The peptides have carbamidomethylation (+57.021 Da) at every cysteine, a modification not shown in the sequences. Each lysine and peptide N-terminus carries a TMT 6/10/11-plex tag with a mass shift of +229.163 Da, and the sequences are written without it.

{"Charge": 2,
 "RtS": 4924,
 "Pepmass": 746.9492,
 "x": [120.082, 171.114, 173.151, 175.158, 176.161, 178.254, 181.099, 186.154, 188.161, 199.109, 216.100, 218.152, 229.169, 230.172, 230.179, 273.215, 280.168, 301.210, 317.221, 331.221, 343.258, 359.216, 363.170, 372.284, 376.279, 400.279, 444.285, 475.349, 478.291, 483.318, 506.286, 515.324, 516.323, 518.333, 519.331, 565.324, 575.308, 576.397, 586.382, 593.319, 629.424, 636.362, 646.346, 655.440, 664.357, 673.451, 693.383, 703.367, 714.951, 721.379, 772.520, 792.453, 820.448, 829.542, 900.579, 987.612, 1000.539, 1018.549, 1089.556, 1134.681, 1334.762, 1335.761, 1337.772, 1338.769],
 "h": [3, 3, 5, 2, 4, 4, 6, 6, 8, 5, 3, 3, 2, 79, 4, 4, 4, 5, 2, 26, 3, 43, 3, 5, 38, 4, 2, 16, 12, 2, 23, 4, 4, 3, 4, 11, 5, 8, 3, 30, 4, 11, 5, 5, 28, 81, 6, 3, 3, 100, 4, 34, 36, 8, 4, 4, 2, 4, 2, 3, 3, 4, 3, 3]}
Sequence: EFSAGVPTVK
Estimated confidence: 99%
Other contenders: none found
Mods: only the fixed ones
Elemental formula: C63[13C]8H115N13[15N]2O19
Theoretical neutral mass: 1491.8703 Da
Share of listed intensity explained: 86%
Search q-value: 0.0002
Order not fixed by the main ion series: none
Matched peaks:
  376.279 y1+
  475.349 y2+
  576.397 y3+
  673.451 y4+
  772.520 y5+
  829.542 y6+
  900.579 y7+
  987.612 y8+
  1134.681 y9+
  359.216 b1+
  506.286 b2+
  593.319 b3+
  664.357 b4+
  721.379 b5+
  820.448 b6+
  1018.549 b8+
  655.440 y4-H2O+
  575.308 b3-H2O+
  646.346 b4-H2O+
  703.367 b5-H2O+
  1000.539 b8-H2O+
  331.221 a1+
  478.291 a2+
  565.324 a3+
  636.362 a4+
  693.383 a5+
  792.453 a6+
  171.114 internal-PT-CO
  181.099 internal-PT-H2O
  199.109 internal-PT
  216.100 internal-SAG
  363.170 internal-FSAG
  120.082 immonium F
  230.172 whole tag

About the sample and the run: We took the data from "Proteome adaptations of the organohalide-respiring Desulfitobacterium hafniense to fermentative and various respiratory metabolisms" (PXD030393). The origin of the sample is Desulfitobacterium hafniense DCB-2. Conditions of this sample: strain: DCB-2; material: cells; extract: OFF-Gel peptide fraction; fraction: 07. The digestion used trypsin. Acquisition: HCD on Orbitrap Fusion Lumos.